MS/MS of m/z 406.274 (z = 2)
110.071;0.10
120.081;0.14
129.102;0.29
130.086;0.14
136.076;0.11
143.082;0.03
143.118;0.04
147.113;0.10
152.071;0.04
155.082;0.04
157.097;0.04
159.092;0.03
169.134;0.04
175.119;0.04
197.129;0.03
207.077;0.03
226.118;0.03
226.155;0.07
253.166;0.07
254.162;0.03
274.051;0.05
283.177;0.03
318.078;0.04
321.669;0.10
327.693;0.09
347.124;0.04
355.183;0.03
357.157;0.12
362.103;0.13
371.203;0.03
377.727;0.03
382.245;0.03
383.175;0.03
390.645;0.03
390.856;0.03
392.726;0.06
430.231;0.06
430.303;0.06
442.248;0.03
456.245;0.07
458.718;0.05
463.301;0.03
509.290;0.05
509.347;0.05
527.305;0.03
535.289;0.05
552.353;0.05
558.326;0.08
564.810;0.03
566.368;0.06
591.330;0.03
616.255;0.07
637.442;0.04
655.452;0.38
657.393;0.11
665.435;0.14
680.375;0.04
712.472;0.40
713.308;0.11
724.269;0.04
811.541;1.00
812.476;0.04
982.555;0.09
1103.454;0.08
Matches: {"VGPKVALK": 0.99}
Mods: none
Elemental formula: C38H70N10O9
Intensity explained: 51%
Protein's organism: Homo sapiens
Peak annotations:
mz,ion
147.113,y1
430.303,y4
655.452,y6
712.472,y7
157.097,b2
382.245,b4
552.353,b6
665.435,b7
130.086,y1-17
463.301,b5-18
129.102,a2
226.155,a3
637.442,a7
811.541,p
283.177,int GPK
509.347,int PKVAL

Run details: Taxon: Homo sapiens. Sample conditions: material: primary tumor tissue (colon); clinical group: colorectal adenocarcinoma; extract: HLA class I peptides (W6/32 immunoprecipitation). Undigested sample; no protease applied. Acquisition instrument: Orbitrap Ascend.